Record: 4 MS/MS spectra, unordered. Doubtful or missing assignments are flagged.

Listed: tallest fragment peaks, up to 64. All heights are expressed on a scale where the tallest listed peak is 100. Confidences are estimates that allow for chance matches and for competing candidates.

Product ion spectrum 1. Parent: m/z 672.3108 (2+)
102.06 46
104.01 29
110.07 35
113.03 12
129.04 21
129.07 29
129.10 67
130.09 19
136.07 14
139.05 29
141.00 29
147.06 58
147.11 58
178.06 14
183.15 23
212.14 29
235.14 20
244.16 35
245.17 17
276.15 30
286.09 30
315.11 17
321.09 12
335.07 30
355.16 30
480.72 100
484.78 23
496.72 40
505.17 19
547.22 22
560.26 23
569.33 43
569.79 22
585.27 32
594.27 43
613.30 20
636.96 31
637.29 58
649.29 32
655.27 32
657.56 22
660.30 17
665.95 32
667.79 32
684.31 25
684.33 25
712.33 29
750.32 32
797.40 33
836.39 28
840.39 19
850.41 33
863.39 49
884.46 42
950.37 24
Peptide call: GVC[Propionamide]ESISGTYEK, probability 25% or none of these, probability 75%
Fragment annotation:
102.06 46 immonium E
104.01 29 none
110.07 35 none
113.03 12 none
129.04 21 none
129.07 29 none
129.10 67 a2
130.09 19 none
136.07 14 immonium Y
139.05 29 none
141.00 29 none
147.06 58 none
147.11 58 y1
178.06 14 none
183.15 23 none
212.14 29 none
235.14 20 none
244.16 35 none
245.17 17 none
276.15 30 none
286.09 30 none
315.11 17 none
321.09 12 none
335.07 30 none
355.16 30 none
480.72 100 none
484.78 23 none
496.72 40 none
505.17 19 none
547.22 22 b5
560.26 23 none
569.33 43 none
569.79 22 none
585.27 32 y10-H2O 2+
594.27 43 y10 2+
613.30 20 none
636.96 31 none
637.29 58 none
649.29 32 none
655.27 32 none
657.56 22 none
660.30 17 b6
665.95 32 none
667.79 32 none
684.31 25 y6
684.33 25 none
712.33 29 none
750.32 32 none
797.40 33 y7
836.39 28 none
840.39 19 none
850.41 33 none
863.39 49 none
884.46 42 none
950.37 24 none

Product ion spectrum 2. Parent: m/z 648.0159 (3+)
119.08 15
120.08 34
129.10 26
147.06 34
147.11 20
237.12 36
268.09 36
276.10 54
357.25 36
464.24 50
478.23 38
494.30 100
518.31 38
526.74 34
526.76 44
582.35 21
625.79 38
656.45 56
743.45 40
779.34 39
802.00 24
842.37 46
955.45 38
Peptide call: TC[Propionamide]PKPDELPFSTVVPLK, probability 40% or none of these, probability 60%
Fragment annotation:
119.08 15 none
120.08 34 immonium F
129.10 26 none
147.06 34 none
147.11 20 y1
237.12 36 none
268.09 36 none
276.10 54 b2
357.25 36 y3
464.24 50 none
478.23 38 b8 2+
494.30 100 y9 2+
518.31 38 none
526.74 34 none
526.76 44 b9 2+
582.35 21 none
625.79 38 none
656.45 56 none
743.45 40 y7
779.34 39 none
802.00 24 none
842.37 46 b7
955.45 38 b8

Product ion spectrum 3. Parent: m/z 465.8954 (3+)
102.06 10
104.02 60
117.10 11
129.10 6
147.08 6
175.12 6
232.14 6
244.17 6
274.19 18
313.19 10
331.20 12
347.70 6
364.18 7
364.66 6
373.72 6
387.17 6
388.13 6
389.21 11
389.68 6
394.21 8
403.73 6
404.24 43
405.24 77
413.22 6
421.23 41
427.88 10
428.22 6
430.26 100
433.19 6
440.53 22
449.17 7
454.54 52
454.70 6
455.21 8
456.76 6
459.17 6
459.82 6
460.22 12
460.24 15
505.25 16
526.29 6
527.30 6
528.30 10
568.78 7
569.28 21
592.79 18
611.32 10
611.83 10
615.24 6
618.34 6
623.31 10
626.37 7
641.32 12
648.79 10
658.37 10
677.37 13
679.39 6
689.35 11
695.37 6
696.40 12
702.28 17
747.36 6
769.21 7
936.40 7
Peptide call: NPSHVNELC[Propionamide]SPK, probability 40% or none of these, probability 60%
Fragment annotation:
102.06 10 immonium E
104.02 60 none
117.10 11 none
129.10 6 y1-H2O
147.08 6 none
175.12 6 none
232.14 6 none
244.17 6 y2
274.19 18 none
313.19 10 y3-H2O
331.20 12 y3
347.70 6 none
364.18 7 none
364.66 6 none
373.72 6 none
387.17 6 none
388.13 6 none
389.21 11 none
389.68 6 b7 2+
394.21 8 none
403.73 6 none
404.24 43 none
405.24 77 none
413.22 6 none
421.23 41 none
427.88 10 none
428.22 6 none
430.26 100 none
433.19 6 none
440.53 22 none
449.17 7 none
454.54 52 none
454.70 6 none
455.21 8 none
456.76 6 none
459.17 6 none
459.82 6 none
460.22 12 precursor-NH3 3+
460.24 15 none
505.25 16 y4
526.29 6 none
527.30 6 none
528.30 10 none
568.78 7 none
569.28 21 none
592.79 18 y10 2+
611.32 10 none
611.83 10 none
615.24 6 none
618.34 6 none
623.31 10 none
626.37 7 none
641.32 12 y11 2+
648.79 10 none
658.37 10 none
677.37 13 none
679.39 6 none
689.35 11 none
695.37 6 none
696.40 12 none
702.28 17 none
747.36 6 y6
769.21 7 none
936.40 7 none

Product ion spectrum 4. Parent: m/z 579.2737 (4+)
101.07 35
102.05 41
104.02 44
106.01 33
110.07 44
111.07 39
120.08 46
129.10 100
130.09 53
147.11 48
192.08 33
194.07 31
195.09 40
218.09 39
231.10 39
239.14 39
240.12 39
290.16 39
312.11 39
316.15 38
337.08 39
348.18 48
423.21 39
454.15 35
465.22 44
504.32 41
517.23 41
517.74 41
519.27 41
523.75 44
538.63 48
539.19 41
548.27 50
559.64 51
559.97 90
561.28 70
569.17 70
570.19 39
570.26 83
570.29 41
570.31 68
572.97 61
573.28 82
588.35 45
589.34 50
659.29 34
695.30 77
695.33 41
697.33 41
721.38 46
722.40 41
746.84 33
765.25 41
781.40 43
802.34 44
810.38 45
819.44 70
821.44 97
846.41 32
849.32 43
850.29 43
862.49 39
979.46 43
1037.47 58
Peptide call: AFQYHSKEQQC[Propionamide]VVM[Oxidation]AENSK, probability 30% or none of these, probability 70%
Fragment annotation:
101.07 35 immonium Q
102.05 41 immonium E
104.02 44 none
106.01 33 none
110.07 44 immonium H
111.07 39 none
120.08 46 immonium F
129.10 100 y1-H2O
130.09 53 y1-NH3
147.11 48 y1
192.08 33 none
194.07 31 none
195.09 40 none
218.09 39 none
231.10 39 none
239.14 39 none
240.12 39 none
290.16 39 none
312.11 39 none
316.15 38 none
337.08 39 none
348.18 48 none
423.21 39 none
454.15 35 none
465.22 44 none
504.32 41 none
517.23 41 none
517.74 41 none
519.27 41 none
523.75 44 none
538.63 48 none
539.19 41 none
548.27 50 y5
559.64 51 none
559.97 90 none
561.28 70 none
569.17 70 none
570.19 39 none
570.26 83 none
570.29 41 none
570.31 68 none
572.97 61 none
573.28 82 none
588.35 45 none
589.34 50 none
659.29 34 none
695.30 77 y6
695.33 41 none
697.33 41 none
721.38 46 none
722.40 41 none
746.84 33 none
765.25 41 none
781.40 43 none
802.34 44 none
810.38 45 b13 2+
819.44 70 none
821.44 97 none
846.41 32 none
849.32 43 none
850.29 43 none
862.49 39 none
979.46 43 none
1037.47 58 none

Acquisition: Digestion enzyme: trypsin. Fragmentation was done with HCD.